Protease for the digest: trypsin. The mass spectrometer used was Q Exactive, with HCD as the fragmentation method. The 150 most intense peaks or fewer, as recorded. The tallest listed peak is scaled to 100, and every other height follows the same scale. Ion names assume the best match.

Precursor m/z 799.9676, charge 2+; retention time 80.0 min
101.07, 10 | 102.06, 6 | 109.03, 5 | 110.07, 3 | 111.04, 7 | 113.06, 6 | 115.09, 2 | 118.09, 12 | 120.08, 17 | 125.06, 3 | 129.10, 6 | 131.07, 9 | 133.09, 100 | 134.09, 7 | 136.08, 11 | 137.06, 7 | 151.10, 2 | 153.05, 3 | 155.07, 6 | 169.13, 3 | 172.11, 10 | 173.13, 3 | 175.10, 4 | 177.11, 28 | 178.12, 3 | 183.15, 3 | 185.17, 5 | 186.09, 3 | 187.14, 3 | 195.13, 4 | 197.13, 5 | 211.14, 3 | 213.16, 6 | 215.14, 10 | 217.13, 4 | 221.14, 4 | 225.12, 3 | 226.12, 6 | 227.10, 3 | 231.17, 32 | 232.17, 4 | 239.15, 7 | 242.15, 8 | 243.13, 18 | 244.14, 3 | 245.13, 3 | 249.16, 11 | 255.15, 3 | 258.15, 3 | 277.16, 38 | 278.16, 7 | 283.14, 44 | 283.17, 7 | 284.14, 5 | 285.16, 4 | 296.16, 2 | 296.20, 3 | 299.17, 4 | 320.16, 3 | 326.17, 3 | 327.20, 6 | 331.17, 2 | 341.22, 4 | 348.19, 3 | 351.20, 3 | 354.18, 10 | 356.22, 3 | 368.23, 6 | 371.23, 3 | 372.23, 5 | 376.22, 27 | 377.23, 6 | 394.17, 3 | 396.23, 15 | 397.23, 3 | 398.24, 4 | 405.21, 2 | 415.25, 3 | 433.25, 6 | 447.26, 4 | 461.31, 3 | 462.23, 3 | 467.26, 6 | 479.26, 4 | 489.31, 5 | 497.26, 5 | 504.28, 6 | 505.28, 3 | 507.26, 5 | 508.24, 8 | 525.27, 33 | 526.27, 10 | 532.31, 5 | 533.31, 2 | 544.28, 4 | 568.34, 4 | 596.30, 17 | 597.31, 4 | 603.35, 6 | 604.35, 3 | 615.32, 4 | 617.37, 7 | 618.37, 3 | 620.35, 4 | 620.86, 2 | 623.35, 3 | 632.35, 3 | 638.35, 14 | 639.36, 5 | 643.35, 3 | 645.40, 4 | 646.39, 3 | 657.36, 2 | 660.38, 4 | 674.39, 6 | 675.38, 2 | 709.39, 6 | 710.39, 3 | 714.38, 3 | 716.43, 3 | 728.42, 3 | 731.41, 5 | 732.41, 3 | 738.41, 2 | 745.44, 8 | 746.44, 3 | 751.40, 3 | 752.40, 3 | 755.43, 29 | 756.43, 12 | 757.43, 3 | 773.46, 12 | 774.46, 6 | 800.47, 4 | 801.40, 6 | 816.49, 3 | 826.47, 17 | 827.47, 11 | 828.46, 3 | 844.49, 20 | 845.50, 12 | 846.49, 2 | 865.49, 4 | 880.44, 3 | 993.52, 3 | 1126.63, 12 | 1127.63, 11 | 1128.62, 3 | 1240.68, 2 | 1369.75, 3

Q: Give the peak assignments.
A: 283.14 [int PGQ], 277.16 [b2], 525.27 [int PGQLE], 231.17 [y2], 755.43 [y7], 376.22 [b3], 844.49 [b8], 826.47 [y8], 396.23 [int PGQL], 638.35 [int PGQLEL], 773.46 [b7], 845.50 [b8 isotope], 756.43 [y7 isotope], 1126.63 [b11], 118.09 [y1], 249.16 [a2], 136.08 [imm Y], 827.47 [y8 isotope], 1127.63 [b11 isotope], 354.18 [int APGQ], 101.07 [imm Q], 526.27 [int PGQLE isotope], 278.16 [b2 isotope], 617.37 [b5], 226.12 [int APG], 102.06 [imm E], 377.23 [b3 isotope], 213.16 [y2-H2O], 674.39 [b6], 774.46 [b7 isotope], 489.31 [b4], 639.36 [int PGQLEL isotope], 284.14 [int PGQ isotope], 341.22 [int VLQ], 232.17 [y2 isotope], 285.16 [int QGV], 299.17 [int LQG], 398.24 [int VLQG], 356.22 [int LEL], 397.23 [int PGQL isotope], 618.37 [b5 isotope], 646.39 [a6], 461.31 [a4], 657.36 [b6-NH3], 738.41 [y7-NH3]

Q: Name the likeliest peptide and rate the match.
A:
- YLVLQGVAPGQLELV, near certain